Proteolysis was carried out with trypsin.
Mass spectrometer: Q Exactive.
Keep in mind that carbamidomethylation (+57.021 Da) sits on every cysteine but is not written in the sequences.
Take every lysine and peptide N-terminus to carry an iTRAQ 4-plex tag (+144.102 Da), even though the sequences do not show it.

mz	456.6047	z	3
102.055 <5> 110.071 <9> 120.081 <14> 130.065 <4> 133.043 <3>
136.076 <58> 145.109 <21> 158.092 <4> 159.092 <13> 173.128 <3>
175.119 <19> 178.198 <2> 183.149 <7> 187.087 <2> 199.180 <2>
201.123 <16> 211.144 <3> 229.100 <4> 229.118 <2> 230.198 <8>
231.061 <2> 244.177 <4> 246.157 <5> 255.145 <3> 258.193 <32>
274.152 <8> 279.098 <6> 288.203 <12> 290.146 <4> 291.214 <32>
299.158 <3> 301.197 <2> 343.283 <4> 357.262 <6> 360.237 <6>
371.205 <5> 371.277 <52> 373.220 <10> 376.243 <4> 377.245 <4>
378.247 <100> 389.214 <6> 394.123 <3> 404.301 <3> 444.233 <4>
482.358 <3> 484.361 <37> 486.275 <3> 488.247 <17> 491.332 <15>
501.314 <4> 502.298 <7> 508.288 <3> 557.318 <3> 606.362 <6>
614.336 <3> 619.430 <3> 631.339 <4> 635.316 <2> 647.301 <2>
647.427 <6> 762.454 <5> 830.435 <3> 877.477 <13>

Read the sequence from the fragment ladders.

With a charge of 3+, the precursor at m/z 456.6047 amounts to 1366.792 Da as a neutral molecule.

With water plus a proton (19.018) as the starting point, the y ladder from the C-terminus reads:
y1 291.214: +272.196 = K(+144.10)
y2 378.247: +87.033 = S
y3 491.332: +113.085 = L/I
y4 606.362: +115.030 = D
From the last y ion to the whole peptide (MH+): 761.44 = an unresolved gap

b series read N-terminus first; origin at a proton (1.007):
b1 258.193: +257.186 = L/I with the terminal +144.10
b2 371.277: +113.084 = L/I
b3 484.361: +113.084 = L/I
b4 647.427: +163.066 = Y
b5 762.454: +115.027 = D
b6 877.477: +115.023 = D
Last b ion to whole peptide (MH+, less water): 472.31 = an unresolved gap

The peptide in the match is LIIYDDLSK, at 1366.795 Da by calculation. The steps do not tell L from I, so the letters chosen there are not shown by the ladders.

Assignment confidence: 99%
Fragment matches:
* 291.214 = y1 +K
* 378.247 = y2 +S
* 491.332 = y3 +L
* 606.362 = y4 +D
* 258.193 = b1 +L
* 371.277 = b2 +I
* 484.361 = b3 +I
* 647.427 = b4 +Y
* 762.454 = b5 +D
* 877.477 = b6 +D
* 360.237 = y2-H2O
* 230.198 = a1
* 343.283 = a2
* 619.430 = a4
* 173.128 = int(LS-CO)
* 201.123 = int(LS)
* 229.118 = int(DL)
* 231.061 = int(DD)
* 279.098 = int(YD)
* 394.123 = int(YDD)
* 136.076 = Imm-Y
* 145.109 = tag ion